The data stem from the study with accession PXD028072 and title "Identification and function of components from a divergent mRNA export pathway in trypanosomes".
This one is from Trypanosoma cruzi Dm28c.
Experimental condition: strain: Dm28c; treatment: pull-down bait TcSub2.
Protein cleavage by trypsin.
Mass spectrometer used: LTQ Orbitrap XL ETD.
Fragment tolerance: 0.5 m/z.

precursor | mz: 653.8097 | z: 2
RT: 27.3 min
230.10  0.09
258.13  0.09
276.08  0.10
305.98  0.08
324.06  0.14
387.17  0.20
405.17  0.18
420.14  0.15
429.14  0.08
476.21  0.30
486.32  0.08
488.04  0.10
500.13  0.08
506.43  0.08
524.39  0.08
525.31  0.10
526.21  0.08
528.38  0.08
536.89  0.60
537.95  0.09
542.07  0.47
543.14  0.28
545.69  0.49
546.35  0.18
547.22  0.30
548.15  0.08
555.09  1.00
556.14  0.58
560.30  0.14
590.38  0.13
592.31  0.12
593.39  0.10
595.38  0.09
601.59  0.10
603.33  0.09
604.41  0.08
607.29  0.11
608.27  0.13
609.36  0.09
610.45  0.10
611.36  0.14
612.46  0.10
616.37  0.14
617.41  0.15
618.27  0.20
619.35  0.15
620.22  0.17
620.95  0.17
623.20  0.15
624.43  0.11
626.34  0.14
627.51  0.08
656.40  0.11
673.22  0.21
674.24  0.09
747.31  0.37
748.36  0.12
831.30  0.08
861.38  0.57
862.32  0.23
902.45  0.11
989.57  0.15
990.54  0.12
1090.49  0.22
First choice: SETQNISAAEEK, 99%
Molecular formula: C52H87N15O24
Calculated monoisotopic mass: 1305.6048 Da
Intensity explained: 43%
Bonds covered: 10 of 11
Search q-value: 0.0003
Species: Trypanosoma cruzi
Fragment ions: 536.89: y10-H2O++; 861.38: y8; 545.69: y10++; 747.31: y7; 476.21: y4; 547.22: y5; 862.32: y8 M+1; 1090.49: y10; 673.22: b6; 387.17: y3-H2O; 405.17: y3; 989.57: y9; 560.30: b5; 990.54: y9 M+1; 748.36: y7 M+1; 902.45: b9; 276.08: y2; 610.45: y11++; 258.13: y2-H2O; 674.24: b6 M+1; 831.30: b8; 429.14: b4-NH3; 548.15: y5 M+1